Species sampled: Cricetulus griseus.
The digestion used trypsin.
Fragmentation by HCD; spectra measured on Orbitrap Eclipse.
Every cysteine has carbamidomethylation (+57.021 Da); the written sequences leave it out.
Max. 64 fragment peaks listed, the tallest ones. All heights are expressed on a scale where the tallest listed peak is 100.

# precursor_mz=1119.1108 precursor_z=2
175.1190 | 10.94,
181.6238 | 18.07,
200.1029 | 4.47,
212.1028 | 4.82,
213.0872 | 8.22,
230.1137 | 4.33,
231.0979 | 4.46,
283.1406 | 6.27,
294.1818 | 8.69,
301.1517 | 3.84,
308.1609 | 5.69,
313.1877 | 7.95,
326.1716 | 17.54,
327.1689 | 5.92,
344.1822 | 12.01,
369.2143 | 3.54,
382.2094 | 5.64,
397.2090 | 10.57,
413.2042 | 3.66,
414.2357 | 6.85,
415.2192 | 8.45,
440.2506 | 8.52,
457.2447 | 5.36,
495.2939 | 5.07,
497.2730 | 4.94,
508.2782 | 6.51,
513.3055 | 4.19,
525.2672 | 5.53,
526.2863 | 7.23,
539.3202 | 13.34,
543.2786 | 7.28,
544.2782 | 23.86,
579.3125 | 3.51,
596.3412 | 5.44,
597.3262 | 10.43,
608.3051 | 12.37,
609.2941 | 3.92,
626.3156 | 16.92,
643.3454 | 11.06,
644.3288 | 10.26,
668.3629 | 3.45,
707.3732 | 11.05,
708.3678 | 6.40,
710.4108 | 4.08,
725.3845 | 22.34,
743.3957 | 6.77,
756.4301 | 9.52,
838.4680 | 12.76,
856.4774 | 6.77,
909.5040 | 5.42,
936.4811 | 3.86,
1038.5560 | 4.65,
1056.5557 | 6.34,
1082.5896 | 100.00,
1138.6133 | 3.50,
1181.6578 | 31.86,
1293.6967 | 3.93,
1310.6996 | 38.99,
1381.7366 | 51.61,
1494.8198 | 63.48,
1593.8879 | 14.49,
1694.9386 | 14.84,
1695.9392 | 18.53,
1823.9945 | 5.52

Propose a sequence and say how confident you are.
ETLAQTVLAEVPTQLVSYFK
Confidence in the match: secure, 99%

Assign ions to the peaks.
294.1818 y2, 457.2447 y3, 544.2782 y4, 643.3454 y5, 756.4301 y6, 1082.5896 y9, 1181.6578 y10, 1310.6996 y11, 1381.7366 y12, 1494.8198 y13, 1593.8879 y14, 1694.9386 y15, 231.0979 b2, 344.1822 b3, 415.2192 b4, 543.2786 b5, 644.3288 b6, 743.3957 b7, 856.4774 b8, 1056.5557 b10, 213.0872 b2-H2O, 326.1716 b3-H2O, 397.2090 b4-H2O, 525.2672 b5-H2O, 626.3156 b6-H2O, 725.3845 b7-H2O, 838.4680 b8-H2O, 909.5040 b9-H2O, 1038.5560 b10-H2O, 200.1029 internal AQ, 212.1028 internal QT-H2O, 230.1137 internal QT, 283.1406 internal AQT-H2O, 301.1517 internal AQT, 313.1877 internal LAQ, 327.1689 internal PTQ, 414.2357 internal TLAQ, 440.2506 internal PTQL, 539.3202 internal PTQLV, 1695.9392 y15 isotope

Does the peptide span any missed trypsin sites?
No missed cleavages.